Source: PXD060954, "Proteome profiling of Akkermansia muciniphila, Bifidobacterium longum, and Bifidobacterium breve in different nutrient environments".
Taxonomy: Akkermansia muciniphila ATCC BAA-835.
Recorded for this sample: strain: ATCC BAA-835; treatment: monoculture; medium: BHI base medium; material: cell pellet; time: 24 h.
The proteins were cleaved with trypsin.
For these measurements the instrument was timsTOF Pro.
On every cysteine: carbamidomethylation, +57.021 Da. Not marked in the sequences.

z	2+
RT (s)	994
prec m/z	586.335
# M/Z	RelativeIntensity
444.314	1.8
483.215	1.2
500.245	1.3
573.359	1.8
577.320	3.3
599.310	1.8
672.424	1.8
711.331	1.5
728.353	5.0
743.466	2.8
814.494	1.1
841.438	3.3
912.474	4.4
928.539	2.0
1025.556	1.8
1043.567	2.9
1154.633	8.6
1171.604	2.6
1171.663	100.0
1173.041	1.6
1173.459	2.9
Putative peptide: KDNAAVEIAIK - high
Mods: none | Calculated mass: 1170.6608 Da | Explained intensity: 88% | Bond coverage: 10 of 10 | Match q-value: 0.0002 | Protein match: Uncharacterized protein (Amuc_1213, B2URF3) | Position in protein: 49-59 | Neutral mass: 1170.655 Da | Peptide ends: one end was not made by the enzyme
Matched peaks: 444.314 y4+, 483.215 b5-NH3+, 500.245 b5+, 573.359 y5+, 599.310 b6+, 672.424 y6+, 711.331 b7-NH3+, 728.353 b7+, 743.466 y7+, 814.494 y8+, 841.438 b8+, 912.474 b9+, 928.539 y9+, 1025.556 b10+, 1043.567 y10+, 1171.663 precursor+